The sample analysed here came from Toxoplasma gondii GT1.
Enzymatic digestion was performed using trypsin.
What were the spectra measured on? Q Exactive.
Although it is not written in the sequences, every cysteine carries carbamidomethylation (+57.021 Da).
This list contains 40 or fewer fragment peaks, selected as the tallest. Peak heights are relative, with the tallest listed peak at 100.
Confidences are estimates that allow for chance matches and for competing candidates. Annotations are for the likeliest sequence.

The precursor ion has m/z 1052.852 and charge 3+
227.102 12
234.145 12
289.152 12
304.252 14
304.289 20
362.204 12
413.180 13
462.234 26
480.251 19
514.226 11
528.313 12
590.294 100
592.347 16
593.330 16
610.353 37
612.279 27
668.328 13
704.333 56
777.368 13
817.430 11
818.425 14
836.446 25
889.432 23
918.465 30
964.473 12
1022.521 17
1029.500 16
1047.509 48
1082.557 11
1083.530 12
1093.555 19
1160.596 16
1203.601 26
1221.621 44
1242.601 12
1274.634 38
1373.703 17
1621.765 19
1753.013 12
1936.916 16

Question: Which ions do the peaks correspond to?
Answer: 234.145 [y2 +SK], 362.204 [y3 +Q], 590.294 [y5 +PM], 704.333 [y6 +N], 817.430 [y7 +L], 918.465 [y8 +T], 1047.509 [y9 +E], 1160.596 [y10 +I], 1274.634 [y11 +N], 1373.703 [y12 +V], 610.353 [b6], 836.446 [b8 +PE], 1022.521 [b9 +W], 1093.555 [b10 +A], 1221.621 [b11 +Q], 1029.500 [y9-H2O], 592.347 [b6-H2O], 593.330 [b6-NH3], 1203.601 [b11-H2O], 227.102 [int(PE)], 413.180 [int(PEW)], 612.279 [int(PEWAQ)]

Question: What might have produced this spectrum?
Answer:
1. QPISALPEWAQPAFSCVNIETLNPMQSK (almost certain, 99%)

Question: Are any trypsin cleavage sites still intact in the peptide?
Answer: Count: 0.

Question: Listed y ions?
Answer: y2, y3, y5, y6, y7, y8, y9, y10, y11 and y12.